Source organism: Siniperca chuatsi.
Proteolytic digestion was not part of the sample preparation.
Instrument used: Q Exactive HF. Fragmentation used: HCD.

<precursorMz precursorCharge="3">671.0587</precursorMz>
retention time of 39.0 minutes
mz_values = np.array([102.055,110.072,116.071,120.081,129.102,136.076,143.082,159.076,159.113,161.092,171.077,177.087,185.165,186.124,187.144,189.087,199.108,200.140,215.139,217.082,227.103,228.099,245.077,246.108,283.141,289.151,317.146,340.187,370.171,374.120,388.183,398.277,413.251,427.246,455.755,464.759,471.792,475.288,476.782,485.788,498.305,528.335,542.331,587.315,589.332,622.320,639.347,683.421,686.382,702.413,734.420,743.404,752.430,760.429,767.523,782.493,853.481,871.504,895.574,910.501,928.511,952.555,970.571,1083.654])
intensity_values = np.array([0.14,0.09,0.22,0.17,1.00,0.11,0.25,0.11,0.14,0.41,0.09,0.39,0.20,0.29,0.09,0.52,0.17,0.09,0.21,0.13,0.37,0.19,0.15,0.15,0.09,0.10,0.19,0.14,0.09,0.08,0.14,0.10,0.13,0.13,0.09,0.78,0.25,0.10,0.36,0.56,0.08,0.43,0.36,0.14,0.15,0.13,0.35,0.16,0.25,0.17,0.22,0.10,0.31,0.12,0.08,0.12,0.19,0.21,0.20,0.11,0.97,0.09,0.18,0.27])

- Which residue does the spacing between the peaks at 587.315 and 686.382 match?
  Gap: 99.067 | Match: valine (V) | Residue mass: 99.068

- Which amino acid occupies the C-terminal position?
  Glycine, i.e. G.

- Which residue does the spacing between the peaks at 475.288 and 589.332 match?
  The match is asparagine (N): gap 114.044, residue mass 114.043.

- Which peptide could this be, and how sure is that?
  STGAAKAVGKVIPELNGKLTG (confidence 99%)

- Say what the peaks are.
  - 102.055: immonium E
- 143.082: int AA
- 159.076: y2-H2O
- 161.092: a2
- 171.077: b2-H2O
- 177.087: y2
- 186.124: int GK
- 187.144: int LT-CO
- 189.087: b2
- 199.108: int PE-CO
- 200.140: int AK
- 215.139: int LT
- 227.103: int PE
- 228.099: b3-H2O
- 246.108: b3
- 289.151: a4
- 317.146: b4
- 340.187: int IPE
- 370.171: b5-H2O
- 388.183: b5
- 398.277: int GKVI
- 413.251: int LNGK
- 427.246: b10-H2O 2+
- 455.755: y9-H2O 2+
- 464.759: y9 2+
- 475.288: y5
- 476.782: b11-H2O 2+
- 485.788: b11 2+
- 542.331: b12 2+
- 587.315: b7
- 589.332: y6
- 639.347: int PELNGK
- 686.382: b8
- 702.413: y7
- 743.404: b9
- 760.429: b16-NH3 2+
- 853.481: b10-H2O
- 871.504: b10
- 910.501: y9-H2O
- 928.511: y9
- 952.555: b11-H2O
- 970.571: b11
- 1083.654: b12

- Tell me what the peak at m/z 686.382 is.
  It is b8 at m/z 686.382: the first 8 residues (STGAAKAV), charge 1+.

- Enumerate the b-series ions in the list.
  b2, b3, b4, b5, b7, b8, b9, b10, b11 and b12.